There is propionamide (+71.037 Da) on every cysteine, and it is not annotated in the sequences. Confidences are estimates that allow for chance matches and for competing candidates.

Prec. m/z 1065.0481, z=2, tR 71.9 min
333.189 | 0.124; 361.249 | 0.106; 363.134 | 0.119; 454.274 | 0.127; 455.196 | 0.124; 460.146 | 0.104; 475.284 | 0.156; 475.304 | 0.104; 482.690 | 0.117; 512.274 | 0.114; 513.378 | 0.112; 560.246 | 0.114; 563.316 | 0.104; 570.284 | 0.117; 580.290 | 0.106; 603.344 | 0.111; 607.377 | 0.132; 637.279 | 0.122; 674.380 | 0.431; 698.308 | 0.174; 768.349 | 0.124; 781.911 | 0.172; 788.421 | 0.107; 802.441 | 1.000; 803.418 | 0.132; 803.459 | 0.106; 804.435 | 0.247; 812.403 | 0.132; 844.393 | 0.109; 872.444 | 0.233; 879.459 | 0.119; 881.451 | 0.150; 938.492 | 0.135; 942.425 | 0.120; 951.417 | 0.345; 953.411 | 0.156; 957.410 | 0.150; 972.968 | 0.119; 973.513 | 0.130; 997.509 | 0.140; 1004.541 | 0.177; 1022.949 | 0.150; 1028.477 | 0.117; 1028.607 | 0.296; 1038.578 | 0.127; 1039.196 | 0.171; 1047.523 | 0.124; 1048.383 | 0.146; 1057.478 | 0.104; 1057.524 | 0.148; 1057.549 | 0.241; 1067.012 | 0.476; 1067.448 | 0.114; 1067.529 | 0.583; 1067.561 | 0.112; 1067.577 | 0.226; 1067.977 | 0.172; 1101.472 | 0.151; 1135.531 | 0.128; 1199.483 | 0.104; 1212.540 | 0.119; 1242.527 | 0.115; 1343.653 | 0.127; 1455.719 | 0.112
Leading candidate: [Formyl]-LELNSMQEQLIQAQNTLK [30%]; or other [70%]
Assigned peaks: y3 361.249, y4 475.284, y5 603.344, y6 674.380, b6-H2O 698.308, y7 802.441, b7 844.393, y9 1028.607, b9 1101.472, b12 1455.719

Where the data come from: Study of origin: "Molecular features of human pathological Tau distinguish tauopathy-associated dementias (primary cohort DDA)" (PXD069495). The analysed material came from Homo sapiens. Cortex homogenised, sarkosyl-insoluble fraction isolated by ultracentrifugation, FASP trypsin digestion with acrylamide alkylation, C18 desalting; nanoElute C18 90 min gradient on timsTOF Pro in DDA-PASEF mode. Experimental condition: material: cerebral cortex; clinical group: chronic traumatic encephalopathy; extract: sarkosyl-insoluble fraction. Cleavage enzyme: trypsin. Data were collected on timsTOF Pro.